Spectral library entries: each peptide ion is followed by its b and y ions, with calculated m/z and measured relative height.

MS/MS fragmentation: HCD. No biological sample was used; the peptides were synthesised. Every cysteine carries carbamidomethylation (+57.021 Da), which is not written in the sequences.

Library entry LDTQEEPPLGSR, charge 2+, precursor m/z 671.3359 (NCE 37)
175.119, 50 (y1)
229.118, 130 (b2)
262.151, 20 (y2)
313.685, 70 (y6++)
319.172, 70 (y3)
330.166, 30 (b3)
432.257, 20 (y4)
458.225, 10 (b4)
529.309, 120 (y5)
587.267, 20 (b5)
626.362, 999 (y6)
755.405, 180 (y7)
884.447, 270 (y8)
1012.506, 50 (y9)
1113.553, 40 (y10)
1228.580, 30 (y11)

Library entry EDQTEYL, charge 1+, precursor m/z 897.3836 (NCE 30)
132.102, 109 (y1)
245.077, 282 (b2)
295.165, 760 (y2)
373.135, 999 (b3)
474.183, 825 (b4)
603.226, 391 (b5)

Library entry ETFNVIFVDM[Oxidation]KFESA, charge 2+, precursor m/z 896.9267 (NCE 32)
177.087, 270 (y2)
231.098, 240 (b2)
378.166, 110 (b3)
492.209, 569 (b4)
581.293, 450 (y5)
591.277, 999 (b5)
704.361, 140 (b6)
728.328, 380 (y6)
843.355, 390 (y7)
942.424, 280 (y8)
1089.492, 689 (y9)
1202.576, 539 (y10)

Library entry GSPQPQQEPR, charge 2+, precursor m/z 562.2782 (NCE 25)
272.172, 30 (y2)
370.172, 60 (b4)
377.696, 40 (y6++)
401.214, 10 (y3)
490.251, 999 (y8++)
533.767, 20 (y9++)
754.384, 400 (y6)
882.443, 20 (y7)
979.496, 20 (y8)

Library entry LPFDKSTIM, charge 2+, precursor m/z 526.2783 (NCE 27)
150.058, 160 (y1)
211.144, 70 (b2)
263.142, 30 (y2)
395.211, 60 (b7++)
421.210, 10 (y7++)
451.753, 40 (b8++)
469.736, 999 (y8++)
601.334, 10 (b5)
694.344, 60 (y6)
789.414, 100 (b7)
841.412, 190 (y7)
902.498, 70 (b8)
938.465, 100 (y8)

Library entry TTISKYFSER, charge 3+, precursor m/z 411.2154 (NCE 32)
175.119, 120 (y1)
203.103, 130 (b2)
304.162, 50 (y2)
391.194, 290 (y3)
415.214, 120 (y6++)
458.730, 160 (y7++)
515.272, 70 (y8++)
538.262, 599 (y4)
565.796, 20 (y9++)
701.325, 999 (y5)
829.420, 160 (y6)
916.452, 440 (y7)

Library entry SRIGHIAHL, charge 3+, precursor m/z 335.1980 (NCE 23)
132.102, 539 (y1)
227.145, 30 (y4++)
244.140, 90 (b2)
269.161, 360 (y2)
276.156, 539 (b5++)
295.674, 160 (y5++)
324.185, 50 (y6++)
332.698, 200 (b6++)
340.198, 410 (y3)
357.224, 30 (b3)
368.217, 240 (b7++)
380.727, 60 (y7++)
414.246, 430 (b4)
436.746, 659 (b8++)
453.282, 519 (y4)
551.305, 669 (b5)
590.341, 30 (y5)
647.362, 30 (y6)
664.389, 210 (b6)
735.426, 999 (b7)

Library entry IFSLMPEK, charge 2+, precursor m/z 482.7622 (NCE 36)
147.113, 120 (y1)
261.160, 70 (b2)
276.155, 80 (y2)
348.192, 50 (b3)
373.208, 999 (y3)
504.249, 170 (y4)
617.333, 20 (y5)
704.365, 190 (y6)
851.433, 90 (y7)